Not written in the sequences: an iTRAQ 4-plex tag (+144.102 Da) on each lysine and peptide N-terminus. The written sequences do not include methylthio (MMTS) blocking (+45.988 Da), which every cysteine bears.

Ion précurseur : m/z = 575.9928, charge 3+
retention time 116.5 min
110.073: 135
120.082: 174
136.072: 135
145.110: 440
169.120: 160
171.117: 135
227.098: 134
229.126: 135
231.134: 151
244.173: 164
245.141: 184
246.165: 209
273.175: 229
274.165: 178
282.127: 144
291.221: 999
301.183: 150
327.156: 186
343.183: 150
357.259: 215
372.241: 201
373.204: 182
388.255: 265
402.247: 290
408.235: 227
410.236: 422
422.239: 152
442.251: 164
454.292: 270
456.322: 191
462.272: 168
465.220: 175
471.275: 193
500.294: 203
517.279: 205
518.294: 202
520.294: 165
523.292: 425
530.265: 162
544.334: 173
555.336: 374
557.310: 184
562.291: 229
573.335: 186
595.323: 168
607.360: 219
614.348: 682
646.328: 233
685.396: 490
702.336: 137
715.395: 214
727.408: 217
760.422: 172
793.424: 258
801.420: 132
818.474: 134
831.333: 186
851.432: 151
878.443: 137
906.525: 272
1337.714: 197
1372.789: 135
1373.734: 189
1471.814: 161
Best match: QVQNIITMVTYK
ID confidence: very likely
PTMs: only the fixed ones; Molecular formula: C72[13C]6H132N18[15N]2O21S; Precursor mass error: -10.0 ppm; Share of listed intensity explained: 27%; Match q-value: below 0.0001; From protein: Uncharacterized protein (DN052_11890, A0A2W1KNZ9); Species: Acidithiobacillus ferrooxidans; Neutral mass: 1724.957 Da; Residues the ladder does not order: I6-V9
Marked peaks: 291.221 y1 | 614.348 b4 | 145.110 tag ion | 555.336 y3 | 454.292 y2 | 273.175 b1 | 727.408 b5 | 500.294 b3 | 372.241 b2 | 1337.714 y10-NH3

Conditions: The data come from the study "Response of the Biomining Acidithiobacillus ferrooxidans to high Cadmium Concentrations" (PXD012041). Organism: Acidithiobacillus ferrooxidans ATCC 53993. The sample: strain: ATCC 53993; material: cells; itraq mix: control (114), adapted to 100 mM CdSO4 (115), 60 min shock in 75 mM CdSO4 (116). Proteins were digested with trypsin. The mass spectrometer was TripleTOF 5600.